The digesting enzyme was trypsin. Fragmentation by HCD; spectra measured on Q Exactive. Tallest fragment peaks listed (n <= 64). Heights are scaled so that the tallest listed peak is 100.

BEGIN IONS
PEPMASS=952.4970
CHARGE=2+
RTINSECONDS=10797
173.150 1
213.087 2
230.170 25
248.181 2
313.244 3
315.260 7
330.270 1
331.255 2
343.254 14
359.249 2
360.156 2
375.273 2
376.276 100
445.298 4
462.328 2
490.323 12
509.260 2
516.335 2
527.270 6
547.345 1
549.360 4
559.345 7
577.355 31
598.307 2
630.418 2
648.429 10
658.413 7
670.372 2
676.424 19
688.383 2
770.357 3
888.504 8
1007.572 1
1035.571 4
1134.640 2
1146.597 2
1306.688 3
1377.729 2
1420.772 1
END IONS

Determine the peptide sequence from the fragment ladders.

Precursor at m/z 952.4970 and 2+, hence neutral mass 1902.979 Da.

The y ladder begins at 19.018 (water plus a proton) and is read from the C-terminus:
y1 376.276: +357.258 = K(+229.16)
y2 527.270: +150.994 = C(+47.98)
y3 598.307: +71.037 = A
y5 770.357: +172.050 = possibly D + G
From the end of the y ladder to the whole peptide (MH+): 1133.63 = a gap, not read here

b fragments, read from the N-terminus, starting with one proton (1.007):
b1 343.254: +342.247 = L/I with the terminal +229.16
b2 490.323: +147.069 = F
b3 577.355: +87.032 = S
b4 676.424: +99.069 = V
b6 888.504: +212.080 = possibly D + P
b7 1035.571: +147.067 = F
b8 1134.640: +99.069 = V
b10 1306.688: +172.048 = possibly D + G
b11 1377.729: +71.041 = A
Subtract the last b ion from the whole peptide (MH+, less water): 508.25 = a gap, not read here

Putting the steps together: [+229.1629]-LFSV[gap 212.080]FV[gap 172.048]AC[+47.9847]K[+229.1629]. This is not a full sequence. Read L as L or I.

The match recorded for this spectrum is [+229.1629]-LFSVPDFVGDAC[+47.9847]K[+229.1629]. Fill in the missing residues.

- PD: calculated 212.080, observed 212.080
- GD: calculated 172.048, observed 172.048
The peptide's calculated mass is 1902.980 Da.

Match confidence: 0.90
Fragment ions:
213.09 → int(PD)
230.17 → tag ion
315.26 → a1
343.25 → b1
359.25 → y1-NH3
360.16 → int(PDF)
376.28 → y1
462.33 → a2
490.32 → b2
509.26 → y2-H2O
527.27 → y2
549.36 → a3
559.35 → b3-H2O
577.36 → b3
598.31 → y3
648.43 → a4
658.41 → b4-H2O
676.42 → b4
770.36 → y5
888.50 → b6
1007.57 → a7
1035.57 → b7
1134.64 → b8
1306.69 → b10
1377.73 → b11